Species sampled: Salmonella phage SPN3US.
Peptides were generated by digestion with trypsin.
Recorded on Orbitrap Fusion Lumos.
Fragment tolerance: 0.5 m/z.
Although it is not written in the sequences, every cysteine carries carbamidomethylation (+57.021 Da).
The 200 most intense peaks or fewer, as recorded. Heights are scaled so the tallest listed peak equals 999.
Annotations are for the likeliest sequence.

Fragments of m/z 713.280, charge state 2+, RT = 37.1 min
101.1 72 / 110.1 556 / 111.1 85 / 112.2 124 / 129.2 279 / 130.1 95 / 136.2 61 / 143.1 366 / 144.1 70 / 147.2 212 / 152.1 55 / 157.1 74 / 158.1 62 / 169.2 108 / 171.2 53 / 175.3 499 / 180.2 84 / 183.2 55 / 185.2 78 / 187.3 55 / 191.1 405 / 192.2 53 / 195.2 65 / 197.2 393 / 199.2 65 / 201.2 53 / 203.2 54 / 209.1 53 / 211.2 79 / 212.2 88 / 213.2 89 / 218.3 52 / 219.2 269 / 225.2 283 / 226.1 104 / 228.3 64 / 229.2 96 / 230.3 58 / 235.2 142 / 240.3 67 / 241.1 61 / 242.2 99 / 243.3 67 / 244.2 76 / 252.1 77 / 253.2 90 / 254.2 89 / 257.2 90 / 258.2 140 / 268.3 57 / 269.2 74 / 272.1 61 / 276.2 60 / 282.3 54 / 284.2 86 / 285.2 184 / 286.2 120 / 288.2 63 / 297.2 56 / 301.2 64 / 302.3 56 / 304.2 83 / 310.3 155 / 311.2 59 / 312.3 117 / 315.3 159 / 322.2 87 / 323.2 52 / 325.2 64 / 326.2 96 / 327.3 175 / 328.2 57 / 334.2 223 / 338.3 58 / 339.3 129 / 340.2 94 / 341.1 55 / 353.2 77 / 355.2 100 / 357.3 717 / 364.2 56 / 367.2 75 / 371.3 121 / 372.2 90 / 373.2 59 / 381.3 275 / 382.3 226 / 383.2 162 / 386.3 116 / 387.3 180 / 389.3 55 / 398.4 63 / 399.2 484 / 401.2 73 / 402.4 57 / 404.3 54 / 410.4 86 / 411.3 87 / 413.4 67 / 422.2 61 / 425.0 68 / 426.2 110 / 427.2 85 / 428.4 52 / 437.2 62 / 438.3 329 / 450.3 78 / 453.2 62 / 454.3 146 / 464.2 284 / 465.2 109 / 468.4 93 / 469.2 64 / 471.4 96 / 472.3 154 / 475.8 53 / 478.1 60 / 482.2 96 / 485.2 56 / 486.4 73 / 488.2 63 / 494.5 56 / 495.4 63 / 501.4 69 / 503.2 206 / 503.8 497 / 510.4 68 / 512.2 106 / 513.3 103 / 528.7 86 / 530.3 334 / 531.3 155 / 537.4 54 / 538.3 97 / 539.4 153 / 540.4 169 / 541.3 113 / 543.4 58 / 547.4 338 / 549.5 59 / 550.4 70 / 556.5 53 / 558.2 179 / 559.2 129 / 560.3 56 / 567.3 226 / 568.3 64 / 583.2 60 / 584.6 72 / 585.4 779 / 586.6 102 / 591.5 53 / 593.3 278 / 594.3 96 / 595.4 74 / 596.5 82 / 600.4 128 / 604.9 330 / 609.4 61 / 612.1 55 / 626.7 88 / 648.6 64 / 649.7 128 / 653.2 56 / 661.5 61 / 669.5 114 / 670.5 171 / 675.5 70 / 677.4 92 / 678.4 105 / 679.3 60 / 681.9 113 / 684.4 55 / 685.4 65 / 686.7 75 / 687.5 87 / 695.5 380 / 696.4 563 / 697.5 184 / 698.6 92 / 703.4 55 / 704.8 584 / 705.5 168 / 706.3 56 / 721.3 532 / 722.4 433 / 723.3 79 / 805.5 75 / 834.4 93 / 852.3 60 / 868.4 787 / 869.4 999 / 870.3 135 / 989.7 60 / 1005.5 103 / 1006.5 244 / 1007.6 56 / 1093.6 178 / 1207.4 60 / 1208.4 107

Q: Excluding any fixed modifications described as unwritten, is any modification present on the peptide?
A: Nope.

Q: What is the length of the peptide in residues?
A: It contains 11 residues.

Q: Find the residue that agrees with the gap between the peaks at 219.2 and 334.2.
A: Gap: 115.0 | Match: aspartate (D) | Residue mass: 115.0

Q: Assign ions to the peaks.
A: 110.1 immonium H, 157.1 y1-H2O, 175.3 y1, 191.1 a2, 201.2 b2-H2O, 219.2 b2, 304.2 y2, 334.2 b3, 464.2 y3, 465.2 y3 13C, 558.2 b5, 593.3 y4, 594.3 y4 13C, 703.4 y5-H2O, 721.3 y5, 868.4 y6, 1005.5 y7, 1207.4 y9

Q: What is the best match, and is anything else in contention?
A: SMDSHFQECER (0.99)

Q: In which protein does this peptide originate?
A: Uncharacterized protein (SPN3US_0077, G5DEH0), residues 364 to 374.

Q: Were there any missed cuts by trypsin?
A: No site was missed.

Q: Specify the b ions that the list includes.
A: b2, b3 and b5.